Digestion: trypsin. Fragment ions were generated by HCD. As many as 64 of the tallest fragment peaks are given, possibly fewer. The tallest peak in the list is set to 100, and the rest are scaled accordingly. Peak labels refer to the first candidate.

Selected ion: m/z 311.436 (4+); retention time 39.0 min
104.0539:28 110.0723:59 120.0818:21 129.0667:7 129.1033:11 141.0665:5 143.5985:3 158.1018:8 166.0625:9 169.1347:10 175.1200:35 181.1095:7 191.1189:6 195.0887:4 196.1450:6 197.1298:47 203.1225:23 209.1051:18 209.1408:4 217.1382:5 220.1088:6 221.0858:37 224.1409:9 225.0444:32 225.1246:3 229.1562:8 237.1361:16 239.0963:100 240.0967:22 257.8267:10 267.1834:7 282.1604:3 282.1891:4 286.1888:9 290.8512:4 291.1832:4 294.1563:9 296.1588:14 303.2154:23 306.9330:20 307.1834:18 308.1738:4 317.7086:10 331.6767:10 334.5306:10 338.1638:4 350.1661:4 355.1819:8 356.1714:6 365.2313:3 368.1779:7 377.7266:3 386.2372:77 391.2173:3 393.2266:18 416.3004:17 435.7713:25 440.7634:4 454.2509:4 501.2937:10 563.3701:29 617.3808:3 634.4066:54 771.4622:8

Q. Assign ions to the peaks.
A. 175.1200 -> y1 +R; 303.2154 -> y2 +K; 416.3004 -> y3 +I; 563.3701 -> y4 +F; 282.1891 -> y4^2+; 634.4066 -> y5 +A; 317.7086 -> y5^2+; 771.4622 -> y6 +H; 386.2372 -> y6^2+; 257.8267 -> y6^3+; 435.7713 -> y7^2+ +V; 290.8512 -> y7^3+; 501.2937 -> y8^2+ +M; 334.5306 -> y8^3+; 286.1888 -> y2-NH3; 143.5985 -> y2-NH3^2+; 617.3808 -> y5-NH3; 377.7266 -> y6-NH3^2+; 224.1409 -> b2-H2O; 225.1246 -> b2-NH3; 355.1819 -> b3-H2O; 454.2509 -> b4-H2O; 296.1588 -> b5-H2O^2+; 331.6767 -> b6-H2O^2+; 306.9330 -> parent-H2O^4+; 181.1095 -> int HA-CO; 209.1051 -> int HA; 209.1408 -> int VH-CO; 237.1361 -> int VH; 308.1738 -> int VHA; 356.1714 -> int HAF; 368.1779 -> int MVH; 104.0539 -> M immonium; 110.0723 -> H immonium; 120.0818 -> F immonium; 291.1832 -> y7^3+ isotope; 307.1834 -> parent-H2O^4+ isotope

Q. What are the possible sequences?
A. QLMVHAFIKR
P(correct): 99%
Not ruled out: n/a

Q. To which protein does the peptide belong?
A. Dual specificity mitogen-activated protein kinase kinase 1 (MAP2K1, Q02750), residues 354 to 363.

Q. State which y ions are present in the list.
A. y1, y2, y3, y4, y5, y6, y7 and y8.

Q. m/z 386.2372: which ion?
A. Ion y6^2+ is the peak at m/z 386.2372: the last 6 residues (HAFIKR), charge 2+.